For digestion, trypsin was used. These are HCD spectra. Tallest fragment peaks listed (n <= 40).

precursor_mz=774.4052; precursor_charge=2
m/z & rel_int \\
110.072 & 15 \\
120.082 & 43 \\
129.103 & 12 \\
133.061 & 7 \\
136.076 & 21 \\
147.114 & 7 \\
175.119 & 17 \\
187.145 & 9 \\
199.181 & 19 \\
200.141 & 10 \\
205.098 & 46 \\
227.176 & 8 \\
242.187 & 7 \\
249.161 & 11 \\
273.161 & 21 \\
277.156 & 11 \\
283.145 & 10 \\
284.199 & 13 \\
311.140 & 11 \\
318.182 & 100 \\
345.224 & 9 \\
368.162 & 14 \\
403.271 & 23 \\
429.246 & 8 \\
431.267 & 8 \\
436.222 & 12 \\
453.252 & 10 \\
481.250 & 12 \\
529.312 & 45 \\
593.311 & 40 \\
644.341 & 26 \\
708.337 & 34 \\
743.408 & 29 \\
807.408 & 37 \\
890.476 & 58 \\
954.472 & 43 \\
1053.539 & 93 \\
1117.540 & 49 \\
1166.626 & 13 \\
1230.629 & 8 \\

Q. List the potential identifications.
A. FGLIYFVDGTM[Oxidation]IR, probability 99%

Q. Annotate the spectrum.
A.
318.182: b3
1053.539: y9-CH4SO
890.476: y8-CH4SO
1117.540: y9
205.098: b2
529.312: y5-CH4SO
120.082: imm. F
954.472: y8
593.311: y5
807.408: y7
708.337: y6
743.408: y7-CH4SO
644.341: y6-CH4SO
403.271: a4
136.076: imm. Y
199.181: int(LI-CO)
175.119: y1
1166.626: y10-CH4SO
284.199: int(GLI)
277.156: int(IY)
249.161: int(IY-CO)
311.140: int(YF)
283.145: int(YF-CO)
1230.629: y10
227.176: int(LI)
431.267: b4

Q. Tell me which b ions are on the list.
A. b2, b3 and b4.